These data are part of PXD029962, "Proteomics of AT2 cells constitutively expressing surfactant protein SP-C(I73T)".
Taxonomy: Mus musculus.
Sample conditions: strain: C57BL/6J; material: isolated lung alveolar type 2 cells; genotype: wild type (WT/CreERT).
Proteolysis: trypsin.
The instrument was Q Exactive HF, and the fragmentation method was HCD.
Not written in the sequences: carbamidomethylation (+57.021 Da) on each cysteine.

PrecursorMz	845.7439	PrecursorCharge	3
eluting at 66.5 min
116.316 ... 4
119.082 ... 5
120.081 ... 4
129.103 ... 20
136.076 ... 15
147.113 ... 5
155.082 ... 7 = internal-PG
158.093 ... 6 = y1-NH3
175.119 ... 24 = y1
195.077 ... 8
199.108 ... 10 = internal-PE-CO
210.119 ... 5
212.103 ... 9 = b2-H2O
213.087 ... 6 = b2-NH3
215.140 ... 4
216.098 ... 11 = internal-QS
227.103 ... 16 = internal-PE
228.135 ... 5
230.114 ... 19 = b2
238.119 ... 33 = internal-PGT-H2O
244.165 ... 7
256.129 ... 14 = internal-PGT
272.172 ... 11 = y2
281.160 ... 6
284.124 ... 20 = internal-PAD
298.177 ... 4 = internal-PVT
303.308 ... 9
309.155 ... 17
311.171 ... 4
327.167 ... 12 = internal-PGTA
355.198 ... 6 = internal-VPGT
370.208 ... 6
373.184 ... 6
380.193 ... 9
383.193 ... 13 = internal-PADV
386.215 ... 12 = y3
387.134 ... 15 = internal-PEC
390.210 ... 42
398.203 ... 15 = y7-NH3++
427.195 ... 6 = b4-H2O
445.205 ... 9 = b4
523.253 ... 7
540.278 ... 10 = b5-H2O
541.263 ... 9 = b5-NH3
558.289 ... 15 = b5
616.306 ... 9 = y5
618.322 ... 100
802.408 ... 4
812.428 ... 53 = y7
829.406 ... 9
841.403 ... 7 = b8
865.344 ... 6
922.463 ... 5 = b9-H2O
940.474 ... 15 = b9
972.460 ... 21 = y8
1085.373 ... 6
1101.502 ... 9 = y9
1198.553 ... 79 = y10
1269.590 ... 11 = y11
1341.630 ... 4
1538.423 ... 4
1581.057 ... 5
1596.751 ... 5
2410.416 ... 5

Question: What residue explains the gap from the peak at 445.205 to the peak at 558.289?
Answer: The difference is 113.084, which corresponds to leucine or isoleucine (L/I), residue mass 113.084.

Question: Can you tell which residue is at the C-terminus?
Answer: Arginine, R.

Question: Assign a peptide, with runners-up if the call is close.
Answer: TQSQLPADVPGTAAPECPVTENPR
Estimated confidence: near certain